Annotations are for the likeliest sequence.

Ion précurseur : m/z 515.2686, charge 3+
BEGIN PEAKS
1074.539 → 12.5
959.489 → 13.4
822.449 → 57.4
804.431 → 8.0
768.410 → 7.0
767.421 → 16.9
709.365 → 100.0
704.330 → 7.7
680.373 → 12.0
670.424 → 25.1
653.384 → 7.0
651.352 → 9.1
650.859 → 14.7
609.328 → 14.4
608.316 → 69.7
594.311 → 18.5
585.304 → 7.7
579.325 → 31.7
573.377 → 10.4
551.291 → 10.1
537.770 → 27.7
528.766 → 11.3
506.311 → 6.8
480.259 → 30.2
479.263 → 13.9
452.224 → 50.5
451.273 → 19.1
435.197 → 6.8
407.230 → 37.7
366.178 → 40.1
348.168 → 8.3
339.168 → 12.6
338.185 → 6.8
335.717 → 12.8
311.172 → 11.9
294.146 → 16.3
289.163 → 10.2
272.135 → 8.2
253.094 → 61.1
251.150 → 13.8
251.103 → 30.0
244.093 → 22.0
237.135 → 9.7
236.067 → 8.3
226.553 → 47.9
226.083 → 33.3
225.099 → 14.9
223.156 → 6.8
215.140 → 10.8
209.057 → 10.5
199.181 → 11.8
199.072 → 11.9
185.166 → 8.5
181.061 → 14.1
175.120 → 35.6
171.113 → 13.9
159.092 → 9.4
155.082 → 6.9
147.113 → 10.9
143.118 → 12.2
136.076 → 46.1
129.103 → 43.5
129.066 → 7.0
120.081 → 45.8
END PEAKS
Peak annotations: 136.076 imm. Y; 175.120 y1; 215.140 LT internal; 223.156 HL-CO internal; 225.099 DH-CO internal; 226.083 b2-H2O; 244.093 b2; 251.150 HL internal; 253.094 DH internal; 272.135 y2-NH3; 289.163 y2; 339.168 b3-H2O; 366.178 IDH internal; 435.197 y3-NH3; 452.224 y3; 479.263 LIDH internal; 480.259 y8²⁺; 528.766 y9-H2O²⁺; 537.770 y9²⁺; 551.291 y4; 585.304 y10-H2O²⁺; 594.311 y10²⁺; 608.316 y5; 650.859 y11²⁺; 704.330 b6-H2O; 709.365 y6; 804.431 y7-H2O; 822.449 y7; 1074.539 y9
Putative peptide: ENLIDHLTGVYNR
Confidence: 99%
Also possible: none found
Mods: none
Molecular formula: C67H106N20O22
Calculated mass: 1542.7791 Da
Precursor mass error: +3.2 ppm
Matched intensity: 57%
Backbone bonds with an ion: 11 of 12
Neutral mass: 1542.784 Da
Residues the ladder does not order: E1-N2
Likely interfering peptide: GLVHVFNPTQYIR, charge 3, m/z 515.29; its peaks: 171.113 b2; 506.311 b5; 579.325 y4; 680.373 y5; 767.421 b7

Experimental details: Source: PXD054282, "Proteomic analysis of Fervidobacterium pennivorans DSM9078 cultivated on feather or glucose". Taxonomy: Fervidobacterium pennivorans DSM 9078. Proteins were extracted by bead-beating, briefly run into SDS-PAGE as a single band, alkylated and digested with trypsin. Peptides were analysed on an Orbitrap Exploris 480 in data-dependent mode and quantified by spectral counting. Experimental condition: strain: DSM 9078; genome: CP003260. Peptides were generated by digestion with trypsin. The instrument was Orbitrap Exploris 480.